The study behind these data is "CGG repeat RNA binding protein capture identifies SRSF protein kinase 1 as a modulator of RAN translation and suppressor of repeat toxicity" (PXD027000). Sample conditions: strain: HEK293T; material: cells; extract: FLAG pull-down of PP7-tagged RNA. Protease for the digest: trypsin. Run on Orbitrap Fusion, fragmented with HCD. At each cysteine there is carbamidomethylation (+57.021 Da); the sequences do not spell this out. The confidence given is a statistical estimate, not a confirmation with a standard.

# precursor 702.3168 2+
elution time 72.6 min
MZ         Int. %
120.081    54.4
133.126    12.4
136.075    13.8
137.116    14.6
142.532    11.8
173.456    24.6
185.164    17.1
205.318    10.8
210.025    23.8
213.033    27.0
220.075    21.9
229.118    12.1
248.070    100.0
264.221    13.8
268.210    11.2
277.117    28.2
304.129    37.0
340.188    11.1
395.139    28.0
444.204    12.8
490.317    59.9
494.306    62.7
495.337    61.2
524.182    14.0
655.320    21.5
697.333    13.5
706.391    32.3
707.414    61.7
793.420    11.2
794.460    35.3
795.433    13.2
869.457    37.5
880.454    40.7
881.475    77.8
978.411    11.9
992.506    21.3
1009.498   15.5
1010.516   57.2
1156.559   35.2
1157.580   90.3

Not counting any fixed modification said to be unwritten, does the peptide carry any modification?
Yes. Present: a heavy SILAC label on K12.

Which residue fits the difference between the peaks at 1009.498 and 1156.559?
Observed difference: 147.061. Matching residue: phenylalanine (F). Residue mass: 147.068.

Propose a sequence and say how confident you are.
SCFESSPDPELK(+8.01)
Probability: 0.99
Runners-up: nothing close

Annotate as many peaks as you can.
120.081 is Imm-F, 137.116 is y1-H2O, 220.075 is a2, 248.070 is b2, 268.210 is y2, 340.188 is int. PEL, 395.139 is b3, 494.306 is y4, 524.182 is b4, 706.391 is y6, 793.420 is y7, 880.454 is y8, 1009.498 is y9, 1156.559 is y10

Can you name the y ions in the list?
y2, y4, y6, y7, y8, y9 and y10.